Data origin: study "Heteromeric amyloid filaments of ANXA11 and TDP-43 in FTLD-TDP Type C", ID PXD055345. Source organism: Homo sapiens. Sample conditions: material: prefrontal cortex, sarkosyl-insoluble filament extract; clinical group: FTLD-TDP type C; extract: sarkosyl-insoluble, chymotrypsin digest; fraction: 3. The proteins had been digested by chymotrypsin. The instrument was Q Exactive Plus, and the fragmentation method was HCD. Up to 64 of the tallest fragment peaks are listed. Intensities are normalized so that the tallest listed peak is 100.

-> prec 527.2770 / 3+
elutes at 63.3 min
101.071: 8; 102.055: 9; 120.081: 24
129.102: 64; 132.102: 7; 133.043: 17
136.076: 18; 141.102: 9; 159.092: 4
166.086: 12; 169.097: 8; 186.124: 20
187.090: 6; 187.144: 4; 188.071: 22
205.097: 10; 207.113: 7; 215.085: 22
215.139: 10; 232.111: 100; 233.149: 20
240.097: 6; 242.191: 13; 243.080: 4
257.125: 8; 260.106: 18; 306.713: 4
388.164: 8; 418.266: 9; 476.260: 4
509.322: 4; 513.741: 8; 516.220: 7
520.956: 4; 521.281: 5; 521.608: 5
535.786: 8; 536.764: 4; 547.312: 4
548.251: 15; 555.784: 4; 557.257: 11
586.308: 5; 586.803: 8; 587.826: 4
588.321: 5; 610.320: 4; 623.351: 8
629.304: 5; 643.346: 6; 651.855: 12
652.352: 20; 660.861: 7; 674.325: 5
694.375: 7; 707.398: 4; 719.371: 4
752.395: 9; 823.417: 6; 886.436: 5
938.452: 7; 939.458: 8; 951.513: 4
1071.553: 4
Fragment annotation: {"132.10": "y1 +L", "233.15": "y2 +T", "418.27": "y4 +GK", "547.31": "y5 +E", "694.38": "y6 +F", "823.42": "y7 +E", "951.51": "y8 +K", "476.26": "y8^2", "660.86": "y11^2 +QQL", "260.11": "b2 +C[+57.0215]V", "388.16": "b3 +Q", "516.22": "b4 +Q", "629.30": "b5 +L", "886.44": "b7 +KE", "215.14": "y2-H2O", "587.83": "y10-H2O^2", "588.32": "y10-NH3^2", "651.86": "y11-H2O^2", "652.35": "y11-NH3^2", "133.04": "a1", "232.11": "a2", "186.12": "internal GK", "257.13": "internal QQ", "101.07": "Imm-Q", "102.06": "Imm-E", "120.08": "Imm-F"}
Matches:
- C[+57.0215]VQQLKEFEGKTL | 0.99
PTMs: carbamidomethylation on C1; Formula: C69H114N18O22S; Matched intensity: 50%; Cleavages seen: 10 of 12; Order not fixed by the main ion series: C1-V2, G10-K11